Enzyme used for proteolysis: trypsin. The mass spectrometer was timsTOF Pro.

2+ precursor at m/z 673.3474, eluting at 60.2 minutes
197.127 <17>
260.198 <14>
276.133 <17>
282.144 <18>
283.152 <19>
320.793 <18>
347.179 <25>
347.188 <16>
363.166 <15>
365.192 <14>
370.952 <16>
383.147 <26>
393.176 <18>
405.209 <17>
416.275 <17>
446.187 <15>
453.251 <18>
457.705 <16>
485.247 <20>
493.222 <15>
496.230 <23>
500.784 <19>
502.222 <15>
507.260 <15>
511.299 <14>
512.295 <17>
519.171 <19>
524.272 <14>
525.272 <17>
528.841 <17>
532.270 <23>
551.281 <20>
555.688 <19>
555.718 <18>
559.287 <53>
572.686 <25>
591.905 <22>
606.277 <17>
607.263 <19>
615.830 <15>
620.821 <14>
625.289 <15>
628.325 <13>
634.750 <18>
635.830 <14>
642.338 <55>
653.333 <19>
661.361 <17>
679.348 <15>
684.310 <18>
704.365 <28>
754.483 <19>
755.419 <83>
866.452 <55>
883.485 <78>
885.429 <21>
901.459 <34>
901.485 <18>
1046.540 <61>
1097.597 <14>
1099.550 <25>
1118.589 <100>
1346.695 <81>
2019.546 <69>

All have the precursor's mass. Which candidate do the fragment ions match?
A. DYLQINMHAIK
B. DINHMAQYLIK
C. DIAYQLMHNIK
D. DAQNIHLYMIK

The answer is C.

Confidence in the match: secure, 99%
Interpreted peaks: 260.198 y2 | 282.144 b3-H2O | 363.166 int. AYQ | 365.192 int. HNI | 383.147 int. MHN | 496.230 int. LMHN | 511.299 y4 | 559.287 y9^2 | 615.830 y10^2 | 642.338 y5 | 704.365 b6 | 755.419 y6 | 866.452 y7-NH3 | 883.485 y7 | 1046.540 y8